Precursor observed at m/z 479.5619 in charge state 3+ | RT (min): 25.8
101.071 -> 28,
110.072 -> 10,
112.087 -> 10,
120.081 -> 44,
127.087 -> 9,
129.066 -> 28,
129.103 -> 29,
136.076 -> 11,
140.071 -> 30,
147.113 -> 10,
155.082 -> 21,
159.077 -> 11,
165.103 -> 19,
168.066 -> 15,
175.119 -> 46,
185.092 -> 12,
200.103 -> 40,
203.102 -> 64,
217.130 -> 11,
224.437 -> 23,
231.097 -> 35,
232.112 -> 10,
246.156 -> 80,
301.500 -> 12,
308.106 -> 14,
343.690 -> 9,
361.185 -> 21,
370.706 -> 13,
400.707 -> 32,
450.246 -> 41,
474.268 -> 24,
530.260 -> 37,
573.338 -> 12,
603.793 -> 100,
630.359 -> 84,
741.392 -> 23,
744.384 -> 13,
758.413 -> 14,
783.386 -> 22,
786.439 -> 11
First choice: TEFC(+57.02)VGGPGSNRR (very high, 99%)
Formula: C58H93N21O20S
Calculated mass: 1435.6626 Da
Matched intensity: 41%
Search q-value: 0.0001
Neutral mass: 1435.664 Da
Stretches of unproven order: T1-E2, P8-R12
Ions assigned:
112.09	imm. R-NH3
120.08	imm. F
175.12	y1
203.10	a2
231.10	b2
343.69	y6(2+)
400.71	y8(2+)
450.25	y9(2+)
530.26	y10(2+)
603.79	y11(2+)
783.39	y8-NH3

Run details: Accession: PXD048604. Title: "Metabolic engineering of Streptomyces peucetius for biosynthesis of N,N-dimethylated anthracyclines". Organism of origin: Streptomyces peucetius subsp. caesius. Protease used: trypsin. Spectra were acquired by HCD fragmentation; the instrument was Q Exactive HF.